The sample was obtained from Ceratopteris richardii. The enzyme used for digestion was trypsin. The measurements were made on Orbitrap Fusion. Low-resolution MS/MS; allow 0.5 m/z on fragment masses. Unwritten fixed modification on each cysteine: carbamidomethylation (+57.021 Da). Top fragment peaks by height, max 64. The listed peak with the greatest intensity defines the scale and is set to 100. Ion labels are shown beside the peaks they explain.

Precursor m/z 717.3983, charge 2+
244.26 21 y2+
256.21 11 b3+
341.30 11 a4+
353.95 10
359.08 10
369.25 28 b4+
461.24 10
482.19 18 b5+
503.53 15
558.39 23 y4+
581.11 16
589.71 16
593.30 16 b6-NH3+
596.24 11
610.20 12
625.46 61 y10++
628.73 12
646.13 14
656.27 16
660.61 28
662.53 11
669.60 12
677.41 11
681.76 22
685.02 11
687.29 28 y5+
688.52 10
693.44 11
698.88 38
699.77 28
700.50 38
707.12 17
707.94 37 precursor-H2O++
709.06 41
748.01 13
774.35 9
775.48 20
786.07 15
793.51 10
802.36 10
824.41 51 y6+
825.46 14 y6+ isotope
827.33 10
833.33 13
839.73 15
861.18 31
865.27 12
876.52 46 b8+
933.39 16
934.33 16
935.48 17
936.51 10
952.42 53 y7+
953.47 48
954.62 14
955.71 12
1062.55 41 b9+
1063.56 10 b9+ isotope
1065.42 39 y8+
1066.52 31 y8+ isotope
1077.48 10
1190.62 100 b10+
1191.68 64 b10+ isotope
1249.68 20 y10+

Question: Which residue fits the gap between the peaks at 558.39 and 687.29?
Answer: Gap of 128.90 observed, consistent with residue mass 129.04 for glutamate (E).

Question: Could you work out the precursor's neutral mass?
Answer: (m/z − 1.00728) × 2 = 1432.782 Da.

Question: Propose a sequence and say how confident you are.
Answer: IAALIQHEWQPK
Reliability: 99%

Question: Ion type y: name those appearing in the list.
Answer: y2, y4, y5, y6, y7, y8 and y10.

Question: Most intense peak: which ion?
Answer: That peak, m/z 1190.62, is b10+: the first 10 residues (IAALIQHEWQ), charge 1+.

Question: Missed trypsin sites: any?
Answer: None.